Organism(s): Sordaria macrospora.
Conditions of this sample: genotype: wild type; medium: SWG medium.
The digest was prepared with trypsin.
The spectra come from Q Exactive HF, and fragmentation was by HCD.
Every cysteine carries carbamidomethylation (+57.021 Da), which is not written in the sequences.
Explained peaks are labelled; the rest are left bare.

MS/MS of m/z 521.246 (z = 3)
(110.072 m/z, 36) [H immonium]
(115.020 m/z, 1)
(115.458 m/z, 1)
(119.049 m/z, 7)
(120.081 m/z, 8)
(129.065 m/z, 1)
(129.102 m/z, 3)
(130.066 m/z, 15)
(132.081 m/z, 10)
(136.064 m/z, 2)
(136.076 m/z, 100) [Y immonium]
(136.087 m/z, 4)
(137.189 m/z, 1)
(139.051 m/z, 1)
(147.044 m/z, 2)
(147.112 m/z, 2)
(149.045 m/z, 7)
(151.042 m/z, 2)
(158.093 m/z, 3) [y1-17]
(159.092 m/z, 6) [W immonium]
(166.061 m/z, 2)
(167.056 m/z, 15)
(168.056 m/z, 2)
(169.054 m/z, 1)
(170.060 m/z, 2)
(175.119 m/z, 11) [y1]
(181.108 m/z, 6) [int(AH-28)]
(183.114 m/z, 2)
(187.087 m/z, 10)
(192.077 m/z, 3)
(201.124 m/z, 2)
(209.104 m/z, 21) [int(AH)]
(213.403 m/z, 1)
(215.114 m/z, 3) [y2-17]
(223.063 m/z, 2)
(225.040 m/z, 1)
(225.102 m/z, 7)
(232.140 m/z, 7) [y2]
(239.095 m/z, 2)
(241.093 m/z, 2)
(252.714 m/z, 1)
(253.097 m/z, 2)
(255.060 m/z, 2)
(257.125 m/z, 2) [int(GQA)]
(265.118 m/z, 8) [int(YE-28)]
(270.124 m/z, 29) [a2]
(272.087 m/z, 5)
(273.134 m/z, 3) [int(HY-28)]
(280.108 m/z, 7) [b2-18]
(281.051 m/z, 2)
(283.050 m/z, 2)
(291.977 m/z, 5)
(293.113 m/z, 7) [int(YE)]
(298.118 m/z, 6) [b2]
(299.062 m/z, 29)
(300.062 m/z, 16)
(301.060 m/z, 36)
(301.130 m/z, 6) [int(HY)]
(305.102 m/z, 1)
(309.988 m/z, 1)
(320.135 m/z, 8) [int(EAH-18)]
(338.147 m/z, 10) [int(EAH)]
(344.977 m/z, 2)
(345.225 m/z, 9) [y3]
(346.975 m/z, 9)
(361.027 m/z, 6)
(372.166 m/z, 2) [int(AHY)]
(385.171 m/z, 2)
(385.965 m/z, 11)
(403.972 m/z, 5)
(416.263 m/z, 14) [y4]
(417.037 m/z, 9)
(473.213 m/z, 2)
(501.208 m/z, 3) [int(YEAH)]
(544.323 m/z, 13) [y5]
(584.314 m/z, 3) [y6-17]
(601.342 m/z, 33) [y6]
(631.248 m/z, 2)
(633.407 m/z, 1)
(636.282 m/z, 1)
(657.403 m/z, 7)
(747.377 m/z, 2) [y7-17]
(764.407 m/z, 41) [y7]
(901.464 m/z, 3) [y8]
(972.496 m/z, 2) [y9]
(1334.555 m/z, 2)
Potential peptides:
1) (-17.03)-QWYEAHYGQALGR (prob. 99%)
PTMs: cyclisation to pyroglutamate on the N-terminus; Elemental formula: C72H96N20O20; Theoretical neutral mass: 1560.7110 Da; Backbone bonds with an ion: 10 of 12; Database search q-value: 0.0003; Protein match: 40S ribosomal protein S8 (SMACR_06264, A0A8S8ZEW7); Protein positions: 111-123; Observed mass: 1560.716 Da